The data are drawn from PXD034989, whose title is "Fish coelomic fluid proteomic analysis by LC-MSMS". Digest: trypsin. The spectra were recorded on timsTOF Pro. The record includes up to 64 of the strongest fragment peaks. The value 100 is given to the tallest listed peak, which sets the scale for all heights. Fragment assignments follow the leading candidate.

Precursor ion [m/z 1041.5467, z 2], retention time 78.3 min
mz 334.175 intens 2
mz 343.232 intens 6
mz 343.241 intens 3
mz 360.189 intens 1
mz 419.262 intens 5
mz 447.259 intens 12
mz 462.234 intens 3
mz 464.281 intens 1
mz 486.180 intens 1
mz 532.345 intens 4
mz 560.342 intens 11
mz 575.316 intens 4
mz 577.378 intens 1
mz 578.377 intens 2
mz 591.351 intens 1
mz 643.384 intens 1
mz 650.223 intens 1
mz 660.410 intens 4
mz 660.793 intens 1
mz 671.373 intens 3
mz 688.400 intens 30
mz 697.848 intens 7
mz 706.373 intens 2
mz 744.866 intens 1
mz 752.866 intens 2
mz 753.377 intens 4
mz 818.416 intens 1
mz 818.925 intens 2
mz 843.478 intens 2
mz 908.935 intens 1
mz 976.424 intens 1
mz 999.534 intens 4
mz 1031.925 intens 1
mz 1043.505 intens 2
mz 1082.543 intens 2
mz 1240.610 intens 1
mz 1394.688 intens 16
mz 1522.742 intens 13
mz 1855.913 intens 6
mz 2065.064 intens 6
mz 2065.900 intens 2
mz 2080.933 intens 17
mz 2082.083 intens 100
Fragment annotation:
343.232: y3 +PVK
591.351: y5 +FT
706.373: y6 +D
1082.543: y9 +QTF
1240.610: y11 +GT
1394.688: y13 +PG
697.848: y13 2+
1522.742: y14 +Q
818.416: y15 2+ +I
1855.913: y17 +GY
447.259: b4
560.342: b5 +I
688.400: b6 +Q
752.866: y14-H2O 2+
671.373: b6-NH3
419.262: a4
532.345: a5
2082.083: precursor
334.175: int. IGY
462.234: int. GYIQ
Best match: IIGYIQPGGTQTFDFTPVK (0.99)
Modified residues: none | Calculated monoisotopic mass: 2081.0833 Da | Precursor error: -2.2 ppm | Matched intensity: 78% | Bond coverage: 9 of 18 | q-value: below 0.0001 | Protein: Fucolectin-like isoform X1 (LOC113061986, A0A6P6LRZ4) | Protein positions: 139-157 | Observed mass: 2081.079 Da | Residues whose order the peaks leave open: G3-Y4, P7-G8, G9-T10, Q11-F13, F15-T16, P17-K19